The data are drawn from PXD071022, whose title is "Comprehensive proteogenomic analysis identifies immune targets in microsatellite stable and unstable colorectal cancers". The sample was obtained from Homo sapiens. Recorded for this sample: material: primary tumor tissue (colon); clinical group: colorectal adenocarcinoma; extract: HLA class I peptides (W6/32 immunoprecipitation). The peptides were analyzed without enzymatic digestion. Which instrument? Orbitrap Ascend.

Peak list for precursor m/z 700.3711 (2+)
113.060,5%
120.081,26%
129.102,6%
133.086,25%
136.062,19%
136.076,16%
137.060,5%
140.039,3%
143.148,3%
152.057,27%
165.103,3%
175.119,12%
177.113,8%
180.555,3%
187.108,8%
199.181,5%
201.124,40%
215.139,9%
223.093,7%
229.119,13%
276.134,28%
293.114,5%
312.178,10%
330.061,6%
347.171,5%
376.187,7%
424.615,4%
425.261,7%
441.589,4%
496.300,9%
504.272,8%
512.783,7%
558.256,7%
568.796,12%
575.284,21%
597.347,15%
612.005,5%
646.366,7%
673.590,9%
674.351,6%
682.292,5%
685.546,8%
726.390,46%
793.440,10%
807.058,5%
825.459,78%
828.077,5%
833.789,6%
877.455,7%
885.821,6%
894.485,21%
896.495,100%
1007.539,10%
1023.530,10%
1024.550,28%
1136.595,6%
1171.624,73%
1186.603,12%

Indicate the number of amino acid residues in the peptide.
The peptide has 12 residues.

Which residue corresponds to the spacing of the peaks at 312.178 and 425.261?
A difference of 113.083 is observed; it matches leucine or isoleucine (L/I), residue mass 113.084.

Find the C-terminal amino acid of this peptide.
R, arginine.

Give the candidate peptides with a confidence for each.
DIFQAVETAIHR - confident, 99%

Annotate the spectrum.
175.119,y1
312.178,y2
425.261,y3
496.300,y4
597.347,y5
726.390,y6
825.459,y7
896.495,y8
1024.550,y9
512.783,y9 2+
1171.624,y10
229.119,b2
376.187,b3
575.284,b5
674.351,b6
504.272,y9-NH3 2+
558.256,b5-NH3
201.124,a2
276.134,int(FQ)
347.171,int(FQA)
120.081,imm F

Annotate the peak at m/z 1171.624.
The ion observed at m/z 1171.624 is y10. It represents the last 10 residues (FQAVETAIHR), charge 1+.

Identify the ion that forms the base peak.
m/z 896.495: y8, the last 8 residues (AVETAIHR), charge 1+.